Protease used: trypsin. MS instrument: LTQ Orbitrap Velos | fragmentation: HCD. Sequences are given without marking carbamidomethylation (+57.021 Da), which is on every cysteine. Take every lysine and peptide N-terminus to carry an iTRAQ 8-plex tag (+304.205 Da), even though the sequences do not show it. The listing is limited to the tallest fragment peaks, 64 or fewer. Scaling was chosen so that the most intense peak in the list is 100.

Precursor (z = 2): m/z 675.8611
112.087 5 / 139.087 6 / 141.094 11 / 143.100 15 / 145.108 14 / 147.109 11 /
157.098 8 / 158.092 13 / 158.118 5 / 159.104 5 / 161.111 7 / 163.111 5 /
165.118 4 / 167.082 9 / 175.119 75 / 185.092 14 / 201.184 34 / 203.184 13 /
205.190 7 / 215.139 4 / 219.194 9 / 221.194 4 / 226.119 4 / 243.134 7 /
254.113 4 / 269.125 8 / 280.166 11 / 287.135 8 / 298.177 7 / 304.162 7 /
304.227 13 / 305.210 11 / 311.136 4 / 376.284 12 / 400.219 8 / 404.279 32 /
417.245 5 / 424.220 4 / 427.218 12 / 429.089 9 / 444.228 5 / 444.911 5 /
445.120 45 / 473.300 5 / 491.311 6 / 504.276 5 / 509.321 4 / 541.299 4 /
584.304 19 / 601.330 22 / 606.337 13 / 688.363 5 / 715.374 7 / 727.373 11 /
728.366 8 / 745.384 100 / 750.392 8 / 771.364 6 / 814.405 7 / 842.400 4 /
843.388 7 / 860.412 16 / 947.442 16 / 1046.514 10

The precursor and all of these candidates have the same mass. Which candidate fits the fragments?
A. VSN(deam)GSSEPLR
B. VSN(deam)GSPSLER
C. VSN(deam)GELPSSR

Option B, VSN(deam)GSPSLER. Matching the b and y ions to the spectrum gives 10 for A, 13 for B and 9 for C.

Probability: 0.99
Peak labels:
y1	175.119
y2	304.162
y3	417.245
y4	504.276
y5	601.330
y6	688.363
y7	745.384
y8	860.412
y9	947.442
b1	404.279
b2	491.311
b3	606.337
b5	750.392
y1-NH3	158.092
y2-NH3	287.135
y3-NH3	400.219
y5-NH3	584.304
y7-H2O	727.373
y8-H2O	842.400
y8-NH3	843.388
b2-H2O	473.300
a1	376.284
int. SP-CO	157.098
int. SP-H2O	167.082
int. SP	185.092
int. LE-CO	215.139
int. LE	243.134
int. PSL-H2O	280.166
int. PSL	298.177
int. PSLE	427.218
immonium R-NH3	112.087
tag ion	305.210
y7-H2O iso1	728.366